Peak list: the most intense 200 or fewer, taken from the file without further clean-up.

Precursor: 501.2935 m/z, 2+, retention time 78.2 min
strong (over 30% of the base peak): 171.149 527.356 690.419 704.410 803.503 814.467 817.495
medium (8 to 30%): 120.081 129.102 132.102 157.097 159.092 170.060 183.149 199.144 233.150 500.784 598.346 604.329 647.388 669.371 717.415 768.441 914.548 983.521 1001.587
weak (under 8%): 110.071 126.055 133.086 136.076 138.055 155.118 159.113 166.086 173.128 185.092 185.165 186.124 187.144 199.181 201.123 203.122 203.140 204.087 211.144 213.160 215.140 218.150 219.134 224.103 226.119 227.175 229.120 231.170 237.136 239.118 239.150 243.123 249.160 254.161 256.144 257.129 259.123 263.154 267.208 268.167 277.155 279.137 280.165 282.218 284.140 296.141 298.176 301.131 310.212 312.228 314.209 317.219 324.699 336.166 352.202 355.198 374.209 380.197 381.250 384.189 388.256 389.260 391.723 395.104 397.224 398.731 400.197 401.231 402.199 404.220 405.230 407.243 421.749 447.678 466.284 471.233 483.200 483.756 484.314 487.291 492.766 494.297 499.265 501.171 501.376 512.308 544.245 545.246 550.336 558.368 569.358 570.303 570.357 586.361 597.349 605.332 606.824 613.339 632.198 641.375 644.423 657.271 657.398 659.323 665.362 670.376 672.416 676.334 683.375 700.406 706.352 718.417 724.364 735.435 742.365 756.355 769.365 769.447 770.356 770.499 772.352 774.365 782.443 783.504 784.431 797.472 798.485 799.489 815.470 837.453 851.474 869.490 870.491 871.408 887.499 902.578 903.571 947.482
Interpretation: SPLGPYRVL
Confidence in the match: 0.99
PTMs: none; Monoisotopic mass: 1000.5706 Da; Precursor error: +1.9 ppm; Bond coverage: 7 of 8
Fragment annotation: y1 = 132.102; Y immonium = 136.076; a2 = 157.097; b2 = 185.092; y2-H2O = 213.160; y2 = 231.170; internal PLG = 268.167; b3-H2O = 280.165; b3 = 298.176; b4 = 355.198; y4 = 550.336; y5 = 647.388; y6 = 704.410; y7 = 817.495; y8 = 914.548
Further peaks fit a co-eluting peptide: VVLYPLVAK, 2+, precursor 501.32. Ions: b2 = 199.144; y2 = 218.150; b3 = 312.228; y3 = 317.219; y5 = 527.356; y6 = 690.419; y7 = 803.503; y8 = 902.578

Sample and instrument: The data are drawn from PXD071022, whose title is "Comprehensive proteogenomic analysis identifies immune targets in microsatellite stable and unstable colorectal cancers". The sample was obtained from Homo sapiens. Experimental condition: material: primary tumor tissue (colon); clinical group: gastrointestinal stromal tumor; extract: HLA class I peptides (W6/32 immunoprecipitation). Enzyme: none (no digestion step). Spectra were acquired on Orbitrap Ascend.